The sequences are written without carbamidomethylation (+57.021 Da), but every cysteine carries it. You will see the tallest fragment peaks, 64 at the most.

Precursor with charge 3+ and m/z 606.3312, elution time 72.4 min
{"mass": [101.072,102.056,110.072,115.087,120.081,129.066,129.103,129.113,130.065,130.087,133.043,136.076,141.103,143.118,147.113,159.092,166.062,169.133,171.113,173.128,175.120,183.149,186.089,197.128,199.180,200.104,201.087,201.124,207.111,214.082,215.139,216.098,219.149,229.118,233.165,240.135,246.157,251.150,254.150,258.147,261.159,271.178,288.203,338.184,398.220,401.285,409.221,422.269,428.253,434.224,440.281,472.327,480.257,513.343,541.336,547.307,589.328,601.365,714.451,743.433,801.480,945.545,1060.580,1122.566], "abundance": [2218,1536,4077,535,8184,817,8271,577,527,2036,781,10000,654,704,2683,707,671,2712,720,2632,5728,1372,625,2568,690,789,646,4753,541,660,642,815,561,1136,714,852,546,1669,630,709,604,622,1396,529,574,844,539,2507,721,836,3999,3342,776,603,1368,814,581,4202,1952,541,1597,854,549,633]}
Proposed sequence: KEGLISQDGSSLEALLR picked at isotope +1
Conf.: 90%
Next best: none found
Mods: none
Chemical formula: C77H134N22O28
Bond coverage: 12 of 16
Protein match: Zinc finger protein ubi-d4 (DPF2, Q92785)
Taxon: Homo sapiens
Order taken from the database: K1-E2, G3-L4, S6-Q7, G9-S10
Peaks accounted for: y1 at 175.120; y2 at 288.203; y3 at 401.285; y4 at 472.327; y5 at 601.365; y6 at 714.451; y7 at 801.480; y9 at 945.545; y10 at 1060.580; b2 at 258.147; b4 at 428.253; b5 at 541.336; y2-17 at 271.178; b2-18 at 240.135; a5 at 513.343; imm(Q) at 101.072; imm(E) at 102.056; imm(R) at 129.113

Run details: Species of origin: Homo sapiens. Sample details: material: colon tissue; method: LC-MS/MS, Q Exactive HF. Proteolysis was carried out with trypsin. Acquired with HCD fragmentation.